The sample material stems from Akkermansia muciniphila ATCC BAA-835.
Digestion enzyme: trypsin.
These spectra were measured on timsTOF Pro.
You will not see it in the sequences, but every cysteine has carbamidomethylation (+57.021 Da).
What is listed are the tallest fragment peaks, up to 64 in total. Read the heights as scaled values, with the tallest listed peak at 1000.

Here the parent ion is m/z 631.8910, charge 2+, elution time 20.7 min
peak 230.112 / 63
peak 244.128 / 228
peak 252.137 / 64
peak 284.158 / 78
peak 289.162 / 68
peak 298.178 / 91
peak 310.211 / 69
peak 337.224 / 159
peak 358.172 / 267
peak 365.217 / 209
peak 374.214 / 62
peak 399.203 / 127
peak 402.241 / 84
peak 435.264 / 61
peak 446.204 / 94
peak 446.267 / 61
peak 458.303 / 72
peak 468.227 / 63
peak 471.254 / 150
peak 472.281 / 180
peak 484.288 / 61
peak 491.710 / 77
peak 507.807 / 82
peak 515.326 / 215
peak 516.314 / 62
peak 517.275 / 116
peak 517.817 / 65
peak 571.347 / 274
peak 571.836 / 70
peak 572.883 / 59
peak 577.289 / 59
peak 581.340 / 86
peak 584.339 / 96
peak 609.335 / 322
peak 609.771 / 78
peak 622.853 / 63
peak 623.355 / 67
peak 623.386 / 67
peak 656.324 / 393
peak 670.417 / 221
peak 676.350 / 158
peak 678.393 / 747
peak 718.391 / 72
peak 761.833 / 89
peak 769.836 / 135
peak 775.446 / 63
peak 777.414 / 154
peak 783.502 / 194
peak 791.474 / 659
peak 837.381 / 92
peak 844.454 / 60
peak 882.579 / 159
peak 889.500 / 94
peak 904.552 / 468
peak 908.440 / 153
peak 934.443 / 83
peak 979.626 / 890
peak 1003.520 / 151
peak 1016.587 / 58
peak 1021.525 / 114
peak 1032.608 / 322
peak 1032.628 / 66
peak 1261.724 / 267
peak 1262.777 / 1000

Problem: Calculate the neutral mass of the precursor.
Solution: 1261.767 Da, i.e. (m/z − 1.00728) × 2.

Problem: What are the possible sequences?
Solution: SPVPVLVVPVTR
P(correct): 99%

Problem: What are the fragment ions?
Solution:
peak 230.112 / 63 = ?
peak 244.128 / 228 = ?
peak 252.137 / 64 = ?
peak 284.158 / 78 = b3
peak 289.162 / 68 = ?
peak 298.178 / 91 = ?
peak 310.211 / 69 = ?
peak 337.224 / 159 = ?
peak 358.172 / 267 = ?
peak 365.217 / 209 = ?
peak 374.214 / 62 = ?
peak 399.203 / 127 = ?
peak 402.241 / 84 = ?
peak 435.264 / 61 = ?
peak 446.204 / 94 = ?
peak 446.267 / 61 = ?
peak 458.303 / 72 = ?
peak 468.227 / 63 = ?
peak 471.254 / 150 = ?
peak 472.281 / 180 = y4
peak 484.288 / 61 = ?
peak 491.710 / 77 = ?
peak 507.807 / 82 = ?
peak 515.326 / 215 = ?
peak 516.314 / 62 = ?
peak 517.275 / 116 = ?
peak 517.817 / 65 = ?
peak 571.347 / 274 = y5
peak 571.836 / 70 = ?
peak 572.883 / 59 = ?
peak 577.289 / 59 = ?
peak 581.340 / 86 = ?
peak 584.339 / 96 = ?
peak 609.335 / 322 = ?
peak 609.771 / 78 = ?
peak 622.853 / 63 = ?
peak 623.355 / 67 = ?
peak 623.386 / 67 = p-NH3^2+
peak 656.324 / 393 = ?
peak 670.417 / 221 = y6
peak 676.350 / 158 = ?
peak 678.393 / 747 = ?
peak 718.391 / 72 = ?
peak 761.833 / 89 = ?
peak 769.836 / 135 = ?
peak 775.446 / 63 = ?
peak 777.414 / 154 = ?
peak 783.502 / 194 = y7
peak 791.474 / 659 = ?
peak 837.381 / 92 = ?
peak 844.454 / 60 = ?
peak 882.579 / 159 = y8
peak 889.500 / 94 = ?
peak 904.552 / 468 = ?
peak 908.440 / 153 = ?
peak 934.443 / 83 = ?
peak 979.626 / 890 = y9
peak 1003.520 / 151 = ?
peak 1016.587 / 58 = ?
peak 1021.525 / 114 = ?
peak 1032.608 / 322 = ?
peak 1032.628 / 66 = ?
peak 1261.724 / 267 = ?
peak 1262.777 / 1000 = p
Apparently also in the isolation window: TQQLLYLLNR, charge 2, m/z 631.36; its peaks: b2 at 230.112 | y3 at 402.241 | b4 at 471.254 | y4 at 515.326 | b5 at 584.339 | y6 at 791.474 | y7 at 904.552 | y8 at 1032.608